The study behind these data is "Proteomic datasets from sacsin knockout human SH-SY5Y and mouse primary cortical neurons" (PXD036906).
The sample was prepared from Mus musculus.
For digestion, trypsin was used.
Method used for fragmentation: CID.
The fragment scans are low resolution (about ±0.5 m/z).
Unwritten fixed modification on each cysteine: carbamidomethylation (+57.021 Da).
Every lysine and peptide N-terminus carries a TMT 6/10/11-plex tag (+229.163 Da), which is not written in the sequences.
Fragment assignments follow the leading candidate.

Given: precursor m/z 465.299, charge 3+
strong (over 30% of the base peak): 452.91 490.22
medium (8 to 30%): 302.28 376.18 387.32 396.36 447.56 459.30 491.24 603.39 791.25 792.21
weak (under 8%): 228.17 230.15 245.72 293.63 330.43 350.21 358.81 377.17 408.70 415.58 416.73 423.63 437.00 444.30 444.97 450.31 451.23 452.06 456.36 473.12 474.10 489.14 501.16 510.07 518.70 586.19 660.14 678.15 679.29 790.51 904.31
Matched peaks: 376.18: y1 +K, 490.22: y2 +N, 245.72: y2++, 603.39: y3 +L, 302.28: y3++, 358.81: y4++ +L, 678.15: b4, 791.25: b5 +L, 396.36: b5++, 452.91: b6++ +L, 510.07: b7++ +N, 473.12: y2-NH3, 586.19: y3-NH3, 387.32: b5-H2O++, 459.30: p-H2O+++, 377.17: y1 13C, 474.10: y2-NH3 13C, 491.24: y2 13C, 679.29: b4 13C, 792.21: b5 13C
Shortlist:
  LAYTLLNK, 99%
Modifications: only the fixed ones; Chemical formula: C60[13C]8H114N12[15N]2O16; Calculated monoisotopic mass: 1392.8746 Da; Share of listed intensity explained: 87%; Observed mass: 1392.875 Da; Residues the ladder does not order: L1-T4